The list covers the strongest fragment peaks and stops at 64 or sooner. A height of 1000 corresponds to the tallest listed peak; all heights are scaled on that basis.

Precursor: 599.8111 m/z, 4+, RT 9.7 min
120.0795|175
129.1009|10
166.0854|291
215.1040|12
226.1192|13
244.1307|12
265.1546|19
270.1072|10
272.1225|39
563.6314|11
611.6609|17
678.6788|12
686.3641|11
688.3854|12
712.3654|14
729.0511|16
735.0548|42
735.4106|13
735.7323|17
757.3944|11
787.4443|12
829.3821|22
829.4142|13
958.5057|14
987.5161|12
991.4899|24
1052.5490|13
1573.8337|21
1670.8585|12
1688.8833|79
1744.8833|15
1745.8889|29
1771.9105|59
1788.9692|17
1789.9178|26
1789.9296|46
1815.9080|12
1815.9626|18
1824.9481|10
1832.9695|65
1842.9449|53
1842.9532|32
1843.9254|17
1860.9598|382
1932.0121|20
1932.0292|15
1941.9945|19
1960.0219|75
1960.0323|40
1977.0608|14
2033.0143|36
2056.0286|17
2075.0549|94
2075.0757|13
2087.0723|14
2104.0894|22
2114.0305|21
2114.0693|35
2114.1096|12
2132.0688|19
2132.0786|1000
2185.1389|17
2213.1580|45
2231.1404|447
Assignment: SATGRSKSSEKRQAVDTAVDGVF - strong, 90%
Mods: none
Molecular formula: C99H166N32O37
Calculated monoisotopic mass: 2395.2092 Da
Mass error: +2.6 ppm
Matched intensity: 56%
Bond coverage: 10 of 22
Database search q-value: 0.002
From protein: Inter-alpha-trypsin inhibitor heavy chain H1 (ITIH1, P19827)
Residues: 30-52
Neutral mass: 2395.215 Da
Order not fixed by the main ion series: S1-K7, S8-E10, K11-V15
Assignments: 120.0795 imm(F), 166.0854 y_1, 215.1040 internal-VD, 265.1546 y_2, 272.1225 internal-VDG, 563.6314 b_16(3+), 688.3854 b_7, 757.3944 b_8-H2O, 991.4899 b_10, 1573.8337 b_15, 1670.8585 b_16-H2O, 1688.8833 b_16, 1771.9105 b_17-H2O, 1789.9178 b_17, 1832.9695 a_18, 1842.9449 b_18-H2O, 1843.9254 b_18-NH3, 1860.9598 b_18, 1932.0292 a_19, 1941.9945 b_19-H2O, 1960.0219 b_19, 2075.0549 b_20, 2104.0894 a_21, 2114.0693 b_21-H2O, 2132.0688 b_21, 2213.1580 b_22-H2O, 2231.1404 b_22

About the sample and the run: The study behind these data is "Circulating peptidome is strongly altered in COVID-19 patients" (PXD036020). The sample was prepared from Homo sapiens. Recorded for this sample: material: citrate plasma; extract: peptides (anion exchange enrichment, C18 SPE); clinical group: SARS-CoV-2 negative control. Peptides analyzed as is, no protease digest. The data come from Q Exactive Plus.